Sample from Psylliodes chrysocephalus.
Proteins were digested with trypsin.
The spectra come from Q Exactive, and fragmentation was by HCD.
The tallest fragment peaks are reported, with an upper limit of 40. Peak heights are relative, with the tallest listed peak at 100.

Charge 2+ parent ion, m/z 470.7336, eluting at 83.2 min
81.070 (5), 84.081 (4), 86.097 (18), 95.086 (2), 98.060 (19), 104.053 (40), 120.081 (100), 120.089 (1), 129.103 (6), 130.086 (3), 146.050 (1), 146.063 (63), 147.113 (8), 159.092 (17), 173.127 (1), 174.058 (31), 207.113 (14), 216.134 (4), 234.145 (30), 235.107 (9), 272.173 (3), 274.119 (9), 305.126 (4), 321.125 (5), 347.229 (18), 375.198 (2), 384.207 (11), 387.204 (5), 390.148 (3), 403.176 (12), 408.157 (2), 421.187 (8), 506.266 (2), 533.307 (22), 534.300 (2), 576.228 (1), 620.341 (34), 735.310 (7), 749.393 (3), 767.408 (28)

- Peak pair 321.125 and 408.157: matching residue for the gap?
  The match is serine (S): gap 87.032, residue mass 87.032.

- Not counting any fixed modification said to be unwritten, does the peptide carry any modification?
  Yes: acetylation on the N-terminus.

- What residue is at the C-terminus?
  K = lysine.

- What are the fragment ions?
  F immonium 120.08, a(1) 146.06, M immonium 104.05, y(5) 620.34, b(1) 174.06, y(2) 234.15, y(6) 767.41, y(4) 533.31, L/I immonium 86.10, y(3) 347.23, W immonium 159.09, int. FS-CO 207.11, int. FSW-H2O 403.18, y(6)^2 384.21, int. FS 235.11, int. SW 274.12, y(1) 147.11, int. FSW 421.19, y(1)-H2O 129.10, int. SWL 387.20, b(2) 321.13, y(2)-H2O 216.13, K-NH3 immonium 84.08, y(1)-NH3 130.09, y(6)-H2O 749.39, b(3)-H2O 390.15, y(6)-H2O^2 375.20, b(3) 408.16, b(4)-H2O 576.23

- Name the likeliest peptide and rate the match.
  1. [Acetyl]-MFSWLSK: 99%

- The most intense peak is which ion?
  m/z 120.081 is assigned as F immonium, that is, the immonium ion of phenylalanine.

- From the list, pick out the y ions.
  y1, y2, y3, y4, y5 and y6.

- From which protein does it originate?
  Achaete scute target 1 (PSYICH_LOCUS4680, A0A9P0CJ58), residues 1 to 7.